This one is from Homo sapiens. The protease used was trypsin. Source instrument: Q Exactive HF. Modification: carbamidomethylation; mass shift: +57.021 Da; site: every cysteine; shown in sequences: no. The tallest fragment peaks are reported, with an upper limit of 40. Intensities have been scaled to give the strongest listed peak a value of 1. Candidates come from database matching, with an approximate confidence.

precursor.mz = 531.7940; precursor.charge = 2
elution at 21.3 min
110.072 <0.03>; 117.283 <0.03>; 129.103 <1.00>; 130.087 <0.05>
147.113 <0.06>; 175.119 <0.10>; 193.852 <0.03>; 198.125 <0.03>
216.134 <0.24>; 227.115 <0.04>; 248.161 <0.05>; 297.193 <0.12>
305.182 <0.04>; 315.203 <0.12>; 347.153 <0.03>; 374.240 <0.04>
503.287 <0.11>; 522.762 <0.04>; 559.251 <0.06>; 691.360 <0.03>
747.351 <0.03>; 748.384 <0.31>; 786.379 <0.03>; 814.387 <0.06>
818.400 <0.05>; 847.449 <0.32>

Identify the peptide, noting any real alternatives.
SKVGSTENIK
Chance of being right: 99%

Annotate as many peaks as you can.
129.103 (y1-H2O) | 130.087 (y1-NH3) | 147.113 (y1) | 198.125 (b2-H2O) | 216.134 (b2) | 297.193 (b3-H2O) | 315.203 (b3) | 374.240 (y3) | 503.287 (y4) | 691.360 (y6) | 748.384 (y7) | 847.449 (y8)

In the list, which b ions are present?
b2 and b3.

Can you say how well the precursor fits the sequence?
Calc. m/z 531.7931, error +1.7 ppm.

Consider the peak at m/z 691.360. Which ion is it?
Ion y6 is the peak at m/z 691.360: the last 6 residues (STENIK), charge 1+.

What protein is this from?
Microtubule-associated protein 4 (MAP4, P27816), residues 937 to 946.